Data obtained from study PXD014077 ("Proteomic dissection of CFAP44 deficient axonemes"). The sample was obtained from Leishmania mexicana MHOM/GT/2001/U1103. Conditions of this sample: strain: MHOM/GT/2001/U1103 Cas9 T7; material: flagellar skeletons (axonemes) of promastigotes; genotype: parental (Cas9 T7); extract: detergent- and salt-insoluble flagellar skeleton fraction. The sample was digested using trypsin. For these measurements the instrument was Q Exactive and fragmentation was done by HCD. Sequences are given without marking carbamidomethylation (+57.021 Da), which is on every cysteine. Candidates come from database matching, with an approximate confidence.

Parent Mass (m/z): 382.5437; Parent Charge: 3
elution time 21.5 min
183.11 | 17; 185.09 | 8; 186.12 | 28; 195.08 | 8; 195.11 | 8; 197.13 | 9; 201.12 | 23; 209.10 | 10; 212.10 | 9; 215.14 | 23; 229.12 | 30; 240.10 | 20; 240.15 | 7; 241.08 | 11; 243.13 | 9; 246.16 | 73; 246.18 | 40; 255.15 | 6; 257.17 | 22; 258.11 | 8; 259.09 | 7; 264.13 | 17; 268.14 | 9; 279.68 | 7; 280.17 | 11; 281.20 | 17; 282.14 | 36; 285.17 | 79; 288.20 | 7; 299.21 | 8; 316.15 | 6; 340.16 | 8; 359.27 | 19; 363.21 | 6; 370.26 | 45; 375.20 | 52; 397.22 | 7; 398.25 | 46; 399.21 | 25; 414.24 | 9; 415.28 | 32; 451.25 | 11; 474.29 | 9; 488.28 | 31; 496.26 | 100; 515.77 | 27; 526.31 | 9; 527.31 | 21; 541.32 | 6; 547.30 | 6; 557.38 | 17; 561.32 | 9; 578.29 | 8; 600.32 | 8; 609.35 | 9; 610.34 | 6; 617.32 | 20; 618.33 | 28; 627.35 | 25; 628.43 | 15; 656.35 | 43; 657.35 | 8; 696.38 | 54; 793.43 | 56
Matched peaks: 246.18 y2 +VK, 359.27 y3 +L, 474.29 y4 +D, 561.32 y5 +S, 186.12 b2 +GK, 299.21 b3 +L, 414.24 b4 +D, 281.20 b3-18
Candidate peptides:
- GKLDGNSDLVK (0.90)
Modified residues: none
Chemical formula: C48H84N14O18
Calculated monoisotopic mass: 1144.6088 Da
Precursor error: +0.4 ppm
Share of listed intensity explained: 10%
Backbone bonds with an ion: 7 of 10
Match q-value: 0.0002
Protein's organism: Leishmania mexicana
Order not fixed by the main ion series: G1-K2, G5-N6, V10-K11